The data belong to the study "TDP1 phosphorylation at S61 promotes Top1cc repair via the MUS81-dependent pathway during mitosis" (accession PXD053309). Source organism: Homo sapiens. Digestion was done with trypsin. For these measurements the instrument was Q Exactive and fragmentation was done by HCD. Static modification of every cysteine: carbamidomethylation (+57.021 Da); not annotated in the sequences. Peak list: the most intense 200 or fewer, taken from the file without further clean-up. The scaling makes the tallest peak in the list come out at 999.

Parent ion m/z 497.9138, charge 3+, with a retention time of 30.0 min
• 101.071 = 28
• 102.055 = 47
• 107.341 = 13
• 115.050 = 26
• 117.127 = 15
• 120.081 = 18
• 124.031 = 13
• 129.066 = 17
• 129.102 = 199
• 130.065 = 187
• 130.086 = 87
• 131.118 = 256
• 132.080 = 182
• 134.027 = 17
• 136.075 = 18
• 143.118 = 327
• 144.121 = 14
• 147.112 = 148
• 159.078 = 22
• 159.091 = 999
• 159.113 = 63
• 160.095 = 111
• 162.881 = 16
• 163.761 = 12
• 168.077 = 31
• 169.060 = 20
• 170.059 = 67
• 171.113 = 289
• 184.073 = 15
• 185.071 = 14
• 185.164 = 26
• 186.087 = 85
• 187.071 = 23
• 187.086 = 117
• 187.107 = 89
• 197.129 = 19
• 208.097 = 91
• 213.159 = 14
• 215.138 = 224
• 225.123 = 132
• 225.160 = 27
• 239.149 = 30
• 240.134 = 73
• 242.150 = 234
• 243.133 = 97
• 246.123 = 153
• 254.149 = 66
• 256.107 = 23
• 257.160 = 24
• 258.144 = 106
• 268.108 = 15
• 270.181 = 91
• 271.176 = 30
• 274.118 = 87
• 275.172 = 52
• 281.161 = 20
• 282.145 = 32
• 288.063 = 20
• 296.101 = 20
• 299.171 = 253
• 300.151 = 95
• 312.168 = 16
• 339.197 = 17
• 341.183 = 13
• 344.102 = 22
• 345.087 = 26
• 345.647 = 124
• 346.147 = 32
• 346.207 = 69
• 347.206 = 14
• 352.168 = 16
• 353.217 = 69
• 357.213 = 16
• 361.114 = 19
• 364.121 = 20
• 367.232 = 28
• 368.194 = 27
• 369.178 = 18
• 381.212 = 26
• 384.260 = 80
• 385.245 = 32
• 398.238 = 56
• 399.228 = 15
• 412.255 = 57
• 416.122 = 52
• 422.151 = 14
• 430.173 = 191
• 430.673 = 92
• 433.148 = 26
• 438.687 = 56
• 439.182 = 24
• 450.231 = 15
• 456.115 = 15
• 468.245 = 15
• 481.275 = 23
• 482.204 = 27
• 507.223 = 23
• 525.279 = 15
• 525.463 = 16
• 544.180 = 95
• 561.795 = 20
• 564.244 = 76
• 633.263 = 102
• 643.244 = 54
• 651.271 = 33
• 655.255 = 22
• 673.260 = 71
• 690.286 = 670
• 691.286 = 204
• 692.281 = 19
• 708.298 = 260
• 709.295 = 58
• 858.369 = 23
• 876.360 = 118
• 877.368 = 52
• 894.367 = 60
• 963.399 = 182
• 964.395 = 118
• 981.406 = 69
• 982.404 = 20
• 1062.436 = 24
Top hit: not identified